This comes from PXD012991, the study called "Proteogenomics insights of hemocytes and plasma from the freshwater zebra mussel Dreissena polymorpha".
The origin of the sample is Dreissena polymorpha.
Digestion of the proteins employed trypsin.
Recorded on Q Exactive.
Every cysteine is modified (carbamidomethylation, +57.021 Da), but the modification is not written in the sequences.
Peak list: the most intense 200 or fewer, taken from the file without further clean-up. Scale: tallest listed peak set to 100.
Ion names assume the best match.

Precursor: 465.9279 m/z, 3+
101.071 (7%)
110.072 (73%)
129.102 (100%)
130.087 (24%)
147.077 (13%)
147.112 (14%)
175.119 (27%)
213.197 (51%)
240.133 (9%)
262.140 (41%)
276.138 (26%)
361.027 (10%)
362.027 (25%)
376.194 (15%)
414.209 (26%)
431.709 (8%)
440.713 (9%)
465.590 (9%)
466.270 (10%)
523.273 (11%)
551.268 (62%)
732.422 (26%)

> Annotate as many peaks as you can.
| m/z | ion |
|---|---|
| 147.112 | y1 +K |
| 732.422 | y6 |
| 414.209 | b3 +RQE |
| 551.268 | b4 +H |
| 276.138 | b4++ |
| 376.194 | b6++ +IS |
| 440.713 | b7++ +E |
| 129.102 | y1-H2O |
| 130.087 | y1-NH3 |
| 431.709 | b7-H2O++ |
| 523.273 | a4 |
| 101.071 | imm Q |
| 110.072 | imm H |

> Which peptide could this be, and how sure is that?
RQEHISELQKK
Posterior probability: 99%

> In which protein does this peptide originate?
Septin (DPMN_159526, A0A9D4IMX2), residues 346 to 356.

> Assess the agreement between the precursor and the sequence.
A theoretical m/z of 465.9283 puts the error at -0.8 ppm.

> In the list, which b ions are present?
b3, b4, b6 and b7.